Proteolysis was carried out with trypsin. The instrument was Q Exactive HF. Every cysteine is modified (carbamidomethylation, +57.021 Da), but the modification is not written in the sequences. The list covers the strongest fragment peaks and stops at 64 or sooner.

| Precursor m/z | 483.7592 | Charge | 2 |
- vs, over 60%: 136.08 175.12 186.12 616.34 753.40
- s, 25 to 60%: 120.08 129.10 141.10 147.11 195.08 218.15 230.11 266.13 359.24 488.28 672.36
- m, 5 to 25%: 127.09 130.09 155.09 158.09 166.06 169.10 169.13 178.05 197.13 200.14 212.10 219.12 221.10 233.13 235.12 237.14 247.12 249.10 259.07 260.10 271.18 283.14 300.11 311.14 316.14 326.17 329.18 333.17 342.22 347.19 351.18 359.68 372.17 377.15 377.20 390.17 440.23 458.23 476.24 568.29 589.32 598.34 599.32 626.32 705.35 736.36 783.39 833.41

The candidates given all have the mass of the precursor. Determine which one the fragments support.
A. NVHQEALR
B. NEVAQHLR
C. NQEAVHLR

The peptide is NVHQEALR (A).

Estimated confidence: confident
Ions assigned: [(616.34, "y5"), (753.40, "y6"), (186.12, "a2"), (175.12, "y1"), (488.28, "y4"), (359.24, "y3"), (599.32, "y5-NH3"), (377.20, "y6(2+)"), (333.17, "b3-H2O"), (158.09, "y1-NH3"), (598.34, "y5-H2O"), (351.18, "b3"), (271.18, "y2-NH3"), (342.22, "y3-NH3")]